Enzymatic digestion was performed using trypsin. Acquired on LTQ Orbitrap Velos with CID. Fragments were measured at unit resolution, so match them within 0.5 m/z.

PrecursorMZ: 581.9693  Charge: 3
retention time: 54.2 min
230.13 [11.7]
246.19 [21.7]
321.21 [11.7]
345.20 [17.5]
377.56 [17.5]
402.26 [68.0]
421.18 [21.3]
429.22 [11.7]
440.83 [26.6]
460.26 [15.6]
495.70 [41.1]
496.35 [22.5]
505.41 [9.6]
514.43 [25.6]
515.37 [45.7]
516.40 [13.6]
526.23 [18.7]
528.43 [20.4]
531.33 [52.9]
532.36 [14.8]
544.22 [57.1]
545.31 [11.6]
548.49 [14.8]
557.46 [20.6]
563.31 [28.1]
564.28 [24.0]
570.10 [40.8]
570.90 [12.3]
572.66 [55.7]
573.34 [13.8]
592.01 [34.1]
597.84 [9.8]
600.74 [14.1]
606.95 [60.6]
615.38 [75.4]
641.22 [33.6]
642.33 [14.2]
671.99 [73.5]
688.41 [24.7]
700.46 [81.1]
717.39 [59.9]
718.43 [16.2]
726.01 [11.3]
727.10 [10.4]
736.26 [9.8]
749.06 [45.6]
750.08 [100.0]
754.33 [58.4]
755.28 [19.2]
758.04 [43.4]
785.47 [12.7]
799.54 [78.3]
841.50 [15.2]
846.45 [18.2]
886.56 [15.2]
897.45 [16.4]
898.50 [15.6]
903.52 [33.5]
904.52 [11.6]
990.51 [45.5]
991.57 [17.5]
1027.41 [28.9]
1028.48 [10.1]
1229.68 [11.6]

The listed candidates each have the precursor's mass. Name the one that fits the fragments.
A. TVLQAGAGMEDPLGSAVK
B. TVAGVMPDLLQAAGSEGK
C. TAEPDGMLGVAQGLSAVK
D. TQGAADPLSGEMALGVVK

D. How many b and y ions match? 3 for A, 1 for B, 4 for C and 20 for D.

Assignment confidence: 0.99
Peak labels:
b16++: 750.08
b15++: 700.46
b17++: 799.54
b13++: 615.38
b14++: 671.99
y4+: 402.26
y7+: 717.39
b8+: 754.33
b6+: 544.22
y5+: 515.37
y10+: 990.51
y16++: 758.04
y10++: 495.70
b7+: 641.22
y9+: 903.52
b11+: 1027.41
b10-H2O++: 440.83
b11++: 514.43
y2+: 246.19
b9++: 421.18
b8+ isotope: 755.28
b6-H2O+: 526.23
y8+: 846.45
y10+ isotope: 991.57
y3+: 345.20
y7+ isotope: 718.43
b9+: 841.50
b7+ isotope: 642.33
y12++: 600.74
y5+ isotope: 516.40
b5+: 429.22
b2+: 230.13
b13+: 1229.68
b6+ isotope: 545.31
y9+ isotope: 904.52
b11+ isotope: 1028.48
b8-H2O+: 736.26
b11-H2O++: 505.41